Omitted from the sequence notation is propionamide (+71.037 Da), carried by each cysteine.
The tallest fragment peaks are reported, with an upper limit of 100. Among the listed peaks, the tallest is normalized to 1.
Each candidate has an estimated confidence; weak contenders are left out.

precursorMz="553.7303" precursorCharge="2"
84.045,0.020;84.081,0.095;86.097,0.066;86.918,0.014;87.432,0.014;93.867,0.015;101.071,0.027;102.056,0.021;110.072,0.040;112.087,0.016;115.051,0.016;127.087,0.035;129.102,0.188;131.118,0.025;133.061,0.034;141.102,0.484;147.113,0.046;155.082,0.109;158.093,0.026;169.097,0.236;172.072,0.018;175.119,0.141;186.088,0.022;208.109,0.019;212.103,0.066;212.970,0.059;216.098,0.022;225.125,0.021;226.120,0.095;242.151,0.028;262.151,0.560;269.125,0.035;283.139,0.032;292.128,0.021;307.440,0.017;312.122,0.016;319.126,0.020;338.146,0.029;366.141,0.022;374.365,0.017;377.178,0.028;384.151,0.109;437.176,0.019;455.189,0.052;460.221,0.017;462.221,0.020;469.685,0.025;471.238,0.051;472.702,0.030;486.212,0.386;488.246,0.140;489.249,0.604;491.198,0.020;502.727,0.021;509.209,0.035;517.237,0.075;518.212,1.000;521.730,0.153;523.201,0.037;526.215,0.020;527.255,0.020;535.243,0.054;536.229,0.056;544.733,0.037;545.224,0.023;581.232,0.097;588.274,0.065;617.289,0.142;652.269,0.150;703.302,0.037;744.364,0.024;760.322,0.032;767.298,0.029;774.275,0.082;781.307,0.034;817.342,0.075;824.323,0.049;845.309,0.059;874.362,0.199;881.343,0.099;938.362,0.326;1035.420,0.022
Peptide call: APGGGDAGM[+15.9949]DSR
Confidence: almost certain
PTMs: oxidation on M9
Chemical formula: C41H67N15O19S
Calculated monoisotopic mass: 1105.4458 Da
Backbone bonds with an ion: 10 of 11
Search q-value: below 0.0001
Taxon: Bos taurus
Observed mass: 1105.446 Da
Residues the ladder does not order: G8-M9
Fragment assignments: immonium R-NH3 at 112.087; internal GG at 115.051; internal PG-CO at 127.087; a2 at 141.102; internal PG at 155.082; y1-NH3 at 158.093; b2 at 169.097; internal GGG at 172.072; y1 at 175.119; b3-H2O at 208.109; internal PGG at 212.103; b3 at 226.120; y2 at 262.151; internal PGGG at 269.125; b4 at 283.139; y3 at 377.178; y7^2 at 384.151; b6-H2O at 437.176; b6 at 455.189; y10^2 at 469.685; y11-CH4SO^2 at 486.212; y11-H2O^2 at 509.209; y5-CH4SO at 517.237; y11^2 at 518.212; precursor-CH4SO^2 at 521.730; y5 at 581.232; y6-CH4SO at 588.274; y6 at 652.269; y7-CH4SO at 703.302; y8-CH4SO at 760.322; y7 at 767.298; b10-CH4SO at 781.307; y9-CH4SO at 817.342; y8 at 824.323; b10 at 845.309; y10-CH4SO at 874.362; y9 at 881.343; y10 at 938.362; y11 at 1035.420

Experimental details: Taxon: Bos taurus. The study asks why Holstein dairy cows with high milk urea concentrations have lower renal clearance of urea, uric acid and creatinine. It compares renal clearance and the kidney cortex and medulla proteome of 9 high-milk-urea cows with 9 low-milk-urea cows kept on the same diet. The sample: strain: German Holstein; material: kidney cortex and medulla; medium: total mixed ration, 15% crude protein. Peptides were generated by digestion with trypsin. Mass spectrometer: Q Exactive HF.